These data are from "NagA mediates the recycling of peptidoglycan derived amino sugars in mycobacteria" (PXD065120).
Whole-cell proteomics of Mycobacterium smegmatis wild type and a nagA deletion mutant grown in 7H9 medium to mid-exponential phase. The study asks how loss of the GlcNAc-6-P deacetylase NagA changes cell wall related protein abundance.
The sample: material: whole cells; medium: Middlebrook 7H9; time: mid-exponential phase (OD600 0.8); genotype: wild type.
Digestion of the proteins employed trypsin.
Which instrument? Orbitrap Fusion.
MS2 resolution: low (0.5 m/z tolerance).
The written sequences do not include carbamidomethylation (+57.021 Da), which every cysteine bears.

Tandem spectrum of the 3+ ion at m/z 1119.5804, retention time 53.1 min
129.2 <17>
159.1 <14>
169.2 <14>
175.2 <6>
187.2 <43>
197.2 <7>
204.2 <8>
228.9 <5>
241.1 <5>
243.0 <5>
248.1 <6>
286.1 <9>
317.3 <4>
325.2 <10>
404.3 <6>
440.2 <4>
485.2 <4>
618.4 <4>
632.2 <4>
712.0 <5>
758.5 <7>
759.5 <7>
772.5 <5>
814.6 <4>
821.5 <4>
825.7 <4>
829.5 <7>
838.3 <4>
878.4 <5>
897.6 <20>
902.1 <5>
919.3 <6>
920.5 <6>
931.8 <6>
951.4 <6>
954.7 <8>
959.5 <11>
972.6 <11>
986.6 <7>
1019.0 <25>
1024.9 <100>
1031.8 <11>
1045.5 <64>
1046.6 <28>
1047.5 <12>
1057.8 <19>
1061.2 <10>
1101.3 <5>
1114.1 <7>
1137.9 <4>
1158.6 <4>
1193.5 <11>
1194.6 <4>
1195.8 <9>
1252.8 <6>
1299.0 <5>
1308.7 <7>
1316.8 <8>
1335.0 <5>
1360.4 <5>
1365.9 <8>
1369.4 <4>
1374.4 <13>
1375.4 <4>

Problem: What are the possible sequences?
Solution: {"SVVPVKDQNGLVVLDHDEHMRPGTTVESLGK": "99%"}

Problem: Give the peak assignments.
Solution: y_2 = 204.2; y_3 = 317.3; y_4 = 404.3; y_16^2 = 897.6; y_17^2 = 954.7; y_19^2 = 1061.2; y_22^2 = 1195.8; y_23^2 = 1252.8; y_24^2 = 1316.8; y_25^2 = 1374.4; y_26^3 = 959.5; y_28^3 = 1024.9; y_29^3 = 1057.8; b_2 = 187.2; b_3 = 286.1; y_1-18 = 129.2; b_2-18 = 169.2; a_2 or y_3^2 = 159.1

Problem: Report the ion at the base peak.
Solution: The peak at m/z 1024.9 belongs to y_28^3, i.e. the last 28 residues (PVKDQNGLVVLDHDEHMRPGTTVESLGK), charge 3+.

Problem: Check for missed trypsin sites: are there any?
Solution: 1; cleavage was missed after K6.

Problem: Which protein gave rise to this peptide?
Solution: Acetyl-CoA acetyltransferase (MSMEG_5721, A0R466), residues 190 to 220.